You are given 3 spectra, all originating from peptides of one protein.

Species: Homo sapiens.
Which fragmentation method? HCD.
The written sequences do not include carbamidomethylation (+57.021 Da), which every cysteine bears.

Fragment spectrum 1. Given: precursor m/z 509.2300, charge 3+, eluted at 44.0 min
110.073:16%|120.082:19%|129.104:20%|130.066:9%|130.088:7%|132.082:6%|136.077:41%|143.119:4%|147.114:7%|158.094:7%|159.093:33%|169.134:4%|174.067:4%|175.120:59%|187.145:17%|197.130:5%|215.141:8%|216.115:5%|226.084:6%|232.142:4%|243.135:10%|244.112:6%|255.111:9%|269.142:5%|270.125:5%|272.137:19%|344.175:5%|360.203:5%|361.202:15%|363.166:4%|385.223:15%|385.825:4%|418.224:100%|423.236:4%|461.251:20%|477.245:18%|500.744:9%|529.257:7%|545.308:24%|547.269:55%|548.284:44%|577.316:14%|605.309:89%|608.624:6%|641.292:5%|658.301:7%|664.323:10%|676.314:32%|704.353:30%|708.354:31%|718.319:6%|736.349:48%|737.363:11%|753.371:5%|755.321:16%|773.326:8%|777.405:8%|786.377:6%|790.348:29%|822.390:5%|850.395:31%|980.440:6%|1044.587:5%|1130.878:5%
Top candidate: N(+0.98)RLYGMNEEGWR
How sure: 0.90
Assignments: 136.077 is immonium Y, 158.094 is y(1)-17, 159.093 is immonium W, 175.120 is y(1), 216.115 is internal GW-28, 244.112 is internal GW, 255.111 is b(2)-17, 272.137 is b(2), 344.175 is y(2)-17, 361.202 is y(2), 385.223 is b(3), 418.224 is y(3), 529.257 is y(4)-18, 547.269 is y(4), 548.284 is b(4), 577.316 is a(5), 605.309 is b(5), 658.301 is y(5)-18, 676.314 is y(5), 708.354 is a(6), 736.349 is b(6), 773.326 is y(6)-17, 790.348 is y(6), 850.395 is b(7)

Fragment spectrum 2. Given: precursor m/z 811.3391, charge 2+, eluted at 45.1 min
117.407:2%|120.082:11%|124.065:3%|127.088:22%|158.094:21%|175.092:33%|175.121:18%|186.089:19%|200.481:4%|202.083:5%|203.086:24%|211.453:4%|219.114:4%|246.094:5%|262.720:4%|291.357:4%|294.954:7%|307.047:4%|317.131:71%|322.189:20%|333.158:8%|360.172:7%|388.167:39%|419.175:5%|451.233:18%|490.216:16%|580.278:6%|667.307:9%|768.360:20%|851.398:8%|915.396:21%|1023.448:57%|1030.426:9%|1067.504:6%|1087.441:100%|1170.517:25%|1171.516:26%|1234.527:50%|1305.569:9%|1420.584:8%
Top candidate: AMNAFGDM(+15.99)TSEEFR
How sure: 0.99
Assignments: 120.082 is immonium F, 158.094 is y(1)-17, 175.092 is a(2), 175.121 is y(1), 186.089 is internal NA, 203.086 is b(2), 219.114 is internal AF, 246.094 is internal MN, 317.131 is b(3), 322.189 is y(2), 333.158 is internal NAF, 360.172 is a(4), 388.167 is b(4), 451.233 is y(3), 580.278 is y(4), 667.307 is y(5), 768.360 is y(6), 851.398 is y(7)-64, 915.396 is y(7), 1023.448 is y(9)-64, 1030.426 is y(8), 1087.441 is y(9), 1170.517 is y(10)-64, 1171.516 is y(10)-64+i, 1234.527 is y(10)

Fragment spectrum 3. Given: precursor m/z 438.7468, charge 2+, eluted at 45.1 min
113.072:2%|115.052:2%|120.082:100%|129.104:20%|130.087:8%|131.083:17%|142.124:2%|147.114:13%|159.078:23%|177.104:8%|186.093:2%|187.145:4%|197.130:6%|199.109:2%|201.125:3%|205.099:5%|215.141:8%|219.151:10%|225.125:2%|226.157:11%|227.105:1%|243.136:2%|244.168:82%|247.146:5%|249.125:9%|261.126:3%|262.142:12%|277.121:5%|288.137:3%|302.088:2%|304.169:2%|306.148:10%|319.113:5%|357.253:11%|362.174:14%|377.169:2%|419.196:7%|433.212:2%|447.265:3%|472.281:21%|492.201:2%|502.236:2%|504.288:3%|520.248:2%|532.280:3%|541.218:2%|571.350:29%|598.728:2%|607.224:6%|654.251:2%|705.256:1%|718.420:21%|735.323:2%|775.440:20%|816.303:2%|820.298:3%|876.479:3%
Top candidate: TGFVDIPK
How sure: 0.99
Assignments: 120.082 is immonium F, 129.104 is y(1)-18, 130.087 is y(1)-17, 131.083 is a(2), 147.114 is y(1), 159.078 is b(2), 177.104 is internal GF-28, 205.099 is internal GF, 219.151 is internal FV-28, 226.157 is y(2)-18, 244.168 is y(2), 247.146 is internal FV, 288.137 is b(3)-18, 304.169 is internal GFV, 306.148 is b(3), 357.253 is y(3), 362.174 is internal FVD, 419.196 is internal GFVD, 472.281 is y(4), 502.236 is b(5)-18, 520.248 is b(5), 571.350 is y(5), 718.420 is y(6), 775.440 is y(7)

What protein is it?
Procathepsin L (CTSL, P07711).

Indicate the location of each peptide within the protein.
NRLYGMNEEGWR (37-48), AMNAFGDMTSEEFR (76-89), TGFVDIPK (223-230).

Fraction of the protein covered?
34 of 333 residues (10%).